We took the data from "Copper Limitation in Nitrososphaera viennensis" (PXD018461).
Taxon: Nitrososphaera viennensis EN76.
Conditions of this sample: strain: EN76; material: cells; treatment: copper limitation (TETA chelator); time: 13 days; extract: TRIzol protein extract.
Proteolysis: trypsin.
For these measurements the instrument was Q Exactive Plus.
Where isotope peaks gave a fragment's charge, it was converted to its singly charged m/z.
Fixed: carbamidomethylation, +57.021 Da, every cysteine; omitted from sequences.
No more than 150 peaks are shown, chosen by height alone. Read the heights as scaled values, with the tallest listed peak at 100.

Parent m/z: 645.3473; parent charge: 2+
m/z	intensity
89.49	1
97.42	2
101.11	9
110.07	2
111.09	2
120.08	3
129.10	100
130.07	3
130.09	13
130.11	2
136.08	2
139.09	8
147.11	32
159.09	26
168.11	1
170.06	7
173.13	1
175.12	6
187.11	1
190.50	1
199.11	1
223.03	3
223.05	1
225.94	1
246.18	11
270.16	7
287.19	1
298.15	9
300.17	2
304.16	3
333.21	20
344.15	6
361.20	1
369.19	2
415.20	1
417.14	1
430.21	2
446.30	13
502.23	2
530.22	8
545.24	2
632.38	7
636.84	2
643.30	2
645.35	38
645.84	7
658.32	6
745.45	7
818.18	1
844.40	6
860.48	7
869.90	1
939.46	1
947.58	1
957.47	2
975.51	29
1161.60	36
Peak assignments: y1 at 147.11; y2 at 246.18; y3 at 333.21; y4 at 446.30; y5 at 632.38; y6 at 745.45; y7 at 860.48; y8 at 975.51; y9 at 1161.60; b3 at 430.21; b4 at 545.24; b5 at 658.32; b6 at 844.40; b7 at 957.47; y1-H2O at 129.10; y1-NH3 at 130.09; b2-NH3 at 298.15; b7-H2O at 939.46; a1 at 101.11; a2 at 287.19; p-NH3++ at 636.84; p++ at 645.35; internal SV at 187.11; internal IW at 300.17; internal DDI at 344.15; internal DIW at 415.20; internal WDD at 417.14; internal WDDI at 530.22; imm(W) at 159.09; y1-H2O iso1 at 130.11
Possible identities:
1. KWDDIWLSVK, probability 0.99
Elemental formula: C62H92N14O16 | Calculated mass: 1288.6816 Da | Matched intensity: 85% | Backbone bonds with an ion: 9 of 9 | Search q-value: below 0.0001 | Observed mass: 1288.680 Da | Order not fixed by the main ion series: none